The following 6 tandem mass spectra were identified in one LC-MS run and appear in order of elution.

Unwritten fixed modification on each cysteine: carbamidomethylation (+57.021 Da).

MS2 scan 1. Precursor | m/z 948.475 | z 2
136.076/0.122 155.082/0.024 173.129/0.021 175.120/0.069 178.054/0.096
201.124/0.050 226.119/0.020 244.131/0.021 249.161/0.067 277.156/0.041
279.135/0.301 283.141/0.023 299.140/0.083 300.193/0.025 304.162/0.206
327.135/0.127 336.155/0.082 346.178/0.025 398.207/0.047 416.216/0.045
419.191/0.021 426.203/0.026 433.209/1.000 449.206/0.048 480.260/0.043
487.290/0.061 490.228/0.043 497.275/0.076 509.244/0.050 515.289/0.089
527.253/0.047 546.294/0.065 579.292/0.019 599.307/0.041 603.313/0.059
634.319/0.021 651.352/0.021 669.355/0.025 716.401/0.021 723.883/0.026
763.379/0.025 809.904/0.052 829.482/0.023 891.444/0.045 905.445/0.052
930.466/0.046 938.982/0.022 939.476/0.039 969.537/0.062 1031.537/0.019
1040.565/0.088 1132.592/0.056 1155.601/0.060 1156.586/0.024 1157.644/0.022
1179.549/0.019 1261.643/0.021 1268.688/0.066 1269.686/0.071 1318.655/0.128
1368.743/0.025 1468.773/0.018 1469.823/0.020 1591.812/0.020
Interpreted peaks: y2 = 304.16 | y12 = 1318.66 | imm(Y) = 136.08 | y1 = 175.12 | a2 = 249.16 | y5 = 603.31 | y10 = 1132.59 | y15^2 = 809.90 | b4 = 449.21 | KGET internal = 416.22 | y16^2 = 891.44 | y4 = 490.23 | b2 = 277.16 | p-H2O^2 isotope = 939.48 | y13^2 = 723.88 | y7 = 829.48 | p-H2O^2 = 938.98 | y6 = 716.40 | y3 = 419.19 | y11 = 1261.64 | b6 = 634.32 | b11 = 1179.55 | y9 = 1031.54
First choice: LYGDKGETSDIILADER selected as M+1
Posterior probability: 90%
Runners-up: none close
Matched intensity: 28%; Order not fixed by the main ion series: G3-D4, S9-D10

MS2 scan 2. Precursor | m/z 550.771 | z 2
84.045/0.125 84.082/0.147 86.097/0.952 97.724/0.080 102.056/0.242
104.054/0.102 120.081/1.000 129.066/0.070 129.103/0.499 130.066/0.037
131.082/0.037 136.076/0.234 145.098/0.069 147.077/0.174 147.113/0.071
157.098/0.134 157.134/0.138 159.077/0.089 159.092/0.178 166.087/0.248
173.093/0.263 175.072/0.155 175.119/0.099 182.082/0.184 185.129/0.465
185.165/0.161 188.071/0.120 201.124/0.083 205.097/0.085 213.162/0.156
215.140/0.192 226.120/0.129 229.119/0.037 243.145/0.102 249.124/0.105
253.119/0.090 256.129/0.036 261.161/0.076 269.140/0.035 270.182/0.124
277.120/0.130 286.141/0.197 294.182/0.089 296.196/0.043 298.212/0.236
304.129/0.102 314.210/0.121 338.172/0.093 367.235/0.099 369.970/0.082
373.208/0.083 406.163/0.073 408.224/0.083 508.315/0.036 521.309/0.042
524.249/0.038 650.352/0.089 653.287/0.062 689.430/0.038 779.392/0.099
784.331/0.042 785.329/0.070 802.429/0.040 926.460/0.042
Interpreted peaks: imm(F) = 120.08 | imm(L/I) = 86.10 | y1 = 166.09 | imm(E) = 102.06 | a2 = 147.08 | b2 = 175.07 | imm(K-NH3) = 84.08 | imm(E-H2O) = 84.05 | b3-H2O = 304.13 | y6 = 779.39 | y2 = 294.18 | y5 = 650.35 | y3 = 408.22 | y4^2 = 261.16 | FEE internal = 406.16 | y7 = 926.46 | y4 = 521.31
First choice: SSFEEINKF
Posterior probability: 98%
Runners-up: none close
Matched intensity: 40%; Cleavage: one end was not made by the enzyme; Order not fixed by the main ion series: none

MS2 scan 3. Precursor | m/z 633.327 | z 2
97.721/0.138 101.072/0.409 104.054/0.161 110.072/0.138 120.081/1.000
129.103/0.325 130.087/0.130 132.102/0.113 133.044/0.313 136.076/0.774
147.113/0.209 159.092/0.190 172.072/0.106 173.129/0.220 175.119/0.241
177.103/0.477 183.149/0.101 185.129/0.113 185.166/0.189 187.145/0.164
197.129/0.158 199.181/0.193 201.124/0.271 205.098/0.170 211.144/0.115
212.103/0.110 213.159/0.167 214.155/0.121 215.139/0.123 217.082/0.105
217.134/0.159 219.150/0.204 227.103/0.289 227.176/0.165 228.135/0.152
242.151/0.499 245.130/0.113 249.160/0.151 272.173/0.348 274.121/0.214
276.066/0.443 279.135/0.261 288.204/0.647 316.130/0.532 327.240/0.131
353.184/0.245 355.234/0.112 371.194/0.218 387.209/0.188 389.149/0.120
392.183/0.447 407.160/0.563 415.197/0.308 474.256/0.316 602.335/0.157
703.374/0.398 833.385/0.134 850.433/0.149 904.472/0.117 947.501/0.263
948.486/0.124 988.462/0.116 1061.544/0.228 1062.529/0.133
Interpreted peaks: imm(F) = 120.08 | y2 = 288.20 | a2 = 177.10 | imm(Q) = 101.07 | y6 = 703.37 | y8^2 = 474.26 | y8 = 947.50 | y1 = 175.12 | y10 = 1061.54 | b2 = 205.10 | y5 = 602.34 | y7 = 850.43 | GGP internal = 212.10
First choice: GFGGPFTQADIR
Posterior probability: 90%
Runners-up: none close
Matched intensity: 29%; Cleavage: one end was not made by the enzyme; Order not fixed by the main ion series: G1-F2, Q8-D10

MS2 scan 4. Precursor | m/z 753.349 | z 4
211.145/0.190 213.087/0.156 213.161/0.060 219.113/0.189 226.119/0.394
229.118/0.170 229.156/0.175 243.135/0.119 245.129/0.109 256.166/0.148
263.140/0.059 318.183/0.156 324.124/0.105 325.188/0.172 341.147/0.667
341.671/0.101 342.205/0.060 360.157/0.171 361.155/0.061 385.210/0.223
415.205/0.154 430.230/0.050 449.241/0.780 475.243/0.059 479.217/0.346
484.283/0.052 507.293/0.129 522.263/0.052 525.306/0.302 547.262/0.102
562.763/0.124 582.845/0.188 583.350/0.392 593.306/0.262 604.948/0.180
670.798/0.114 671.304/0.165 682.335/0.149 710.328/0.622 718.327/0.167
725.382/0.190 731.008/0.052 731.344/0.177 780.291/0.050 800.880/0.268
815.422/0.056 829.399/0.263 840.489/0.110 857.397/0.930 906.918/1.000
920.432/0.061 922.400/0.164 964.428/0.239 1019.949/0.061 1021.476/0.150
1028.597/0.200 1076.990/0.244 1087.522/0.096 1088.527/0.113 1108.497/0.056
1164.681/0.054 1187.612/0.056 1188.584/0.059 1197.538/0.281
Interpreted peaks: y15^2 = 906.92 | b6 = 857.40 | PQD internal = 341.15 | b5 = 710.33 | b9 = 1197.54 | y13^2 = 800.88 | a6 = 829.40 | y5 = 593.31 | y18^2 = 1076.99 | y16^2 = 964.43 | y15^3 = 604.95 | PDF internal = 360.16 | y18^3 = 718.33 | y11^2 isotope = 671.30 | a5 = 682.34 | y9^2 = 562.76 | y11^2 = 670.80 | b4 = 547.26 | y17-NH3^2 = 1019.95
First choice: FRENYFPQDPDFITDEMRDAPSYR selected as M+1
Posterior probability: 90%
Runners-up: none close
Matched intensity: 47%; Order not fixed by the main ion series: F1-N4, P7-Q8, P10-D11, F12-I13, T14-D15, E16-D19, A20-R24

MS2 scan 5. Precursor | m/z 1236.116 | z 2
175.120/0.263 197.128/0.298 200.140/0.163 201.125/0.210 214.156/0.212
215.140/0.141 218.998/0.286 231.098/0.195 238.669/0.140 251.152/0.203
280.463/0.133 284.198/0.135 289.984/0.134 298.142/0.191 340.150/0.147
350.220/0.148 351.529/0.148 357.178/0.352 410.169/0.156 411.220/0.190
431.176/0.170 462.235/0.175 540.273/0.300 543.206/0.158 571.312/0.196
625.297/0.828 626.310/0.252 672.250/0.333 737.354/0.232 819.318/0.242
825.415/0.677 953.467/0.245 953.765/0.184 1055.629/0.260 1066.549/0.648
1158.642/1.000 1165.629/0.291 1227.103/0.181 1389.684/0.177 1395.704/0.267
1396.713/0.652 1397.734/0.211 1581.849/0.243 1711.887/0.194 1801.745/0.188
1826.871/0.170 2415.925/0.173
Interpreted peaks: y5 = 625.30 | y7 = 825.42 | y9 = 1066.55 | b3 = 357.18 | b5-NH3 = 540.27 | y10 = 1165.63 | y1 = 175.12 | y8 = 953.47 | a2 = 214.16 | y4 = 462.24 | b3-NH3 = 340.15
First choice: QLDVTSDESVTEVLQSIYSAER selected as M+2
Posterior probability: 90%
Runners-up: none close
Matched intensity: 33%; Order not fixed by the main ion series: Q1-D3, V4-E12, S16-I17, S19-E21

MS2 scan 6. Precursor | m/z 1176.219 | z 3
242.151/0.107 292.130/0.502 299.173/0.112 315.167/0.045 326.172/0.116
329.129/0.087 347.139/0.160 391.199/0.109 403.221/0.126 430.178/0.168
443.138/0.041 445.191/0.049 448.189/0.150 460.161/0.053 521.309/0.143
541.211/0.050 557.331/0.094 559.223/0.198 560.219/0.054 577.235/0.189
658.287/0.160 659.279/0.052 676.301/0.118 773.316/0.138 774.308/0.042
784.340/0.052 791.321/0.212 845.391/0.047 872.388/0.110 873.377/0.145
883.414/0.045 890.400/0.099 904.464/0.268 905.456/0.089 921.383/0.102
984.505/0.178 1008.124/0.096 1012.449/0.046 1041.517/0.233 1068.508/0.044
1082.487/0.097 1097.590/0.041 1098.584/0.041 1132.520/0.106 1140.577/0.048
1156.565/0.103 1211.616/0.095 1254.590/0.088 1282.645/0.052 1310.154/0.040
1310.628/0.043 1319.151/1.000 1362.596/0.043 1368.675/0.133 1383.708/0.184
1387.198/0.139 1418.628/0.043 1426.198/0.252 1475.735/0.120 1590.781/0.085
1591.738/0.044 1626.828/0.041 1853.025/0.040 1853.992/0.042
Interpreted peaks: y24^2 = 1319.15 | y8 = 904.46 | y26^2 = 1426.20 | y9 = 1041.52 | b7 = 791.32 | b5-H2O = 559.22 | b5 = 577.24 | y13 = 1383.71 | b4-H2O = 430.18 | b6-H2O = 658.29 | b3 = 347.14 | b4 = 448.19 | b8-NH3 = 873.38 | y4 = 521.31 | b7-H2O = 773.32 | y25^2 = 1368.68 | y27^2 = 1475.74 | b6 = 676.30 | PID internal = 326.17 | b8-H2O = 872.39 | AAV internal = 242.15 | y21^2 = 1156.57 | b8 = 890.40 | y11 = 1211.62 | b3-H2O = 329.13 | y29^2 = 1590.78 | y12 = 1282.65 | b6-NH3 = 659.28 | y10 = 1140.58 | y24-NH3^2 = 1310.63 | b7-NH3 = 774.31 | y24-H2O^2 = 1310.15
First choice: NTMTEVDVPIDVEDDVEEITAAVHGPNDQFVK
Posterior probability: 90%
Runners-up: none close
Matched intensity: 65%; Cleavage: one end was not made by the enzyme; Order not fixed by the main ion series: N1-M3, P9-D11, V12-I19, G25-D28, Q29-K32

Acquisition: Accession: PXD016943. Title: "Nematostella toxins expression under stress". The sample was obtained from Nematostella vectensis. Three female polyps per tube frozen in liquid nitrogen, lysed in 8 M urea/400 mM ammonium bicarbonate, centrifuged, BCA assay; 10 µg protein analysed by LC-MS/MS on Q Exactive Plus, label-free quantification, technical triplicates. The sample: material: whole polyps (3 females pooled); strain: North Carolina population; treatment: control (20 °C, normal conditions). The protein sample was treated with trypsin for digestion. The peptide ions were fragmented by HCD.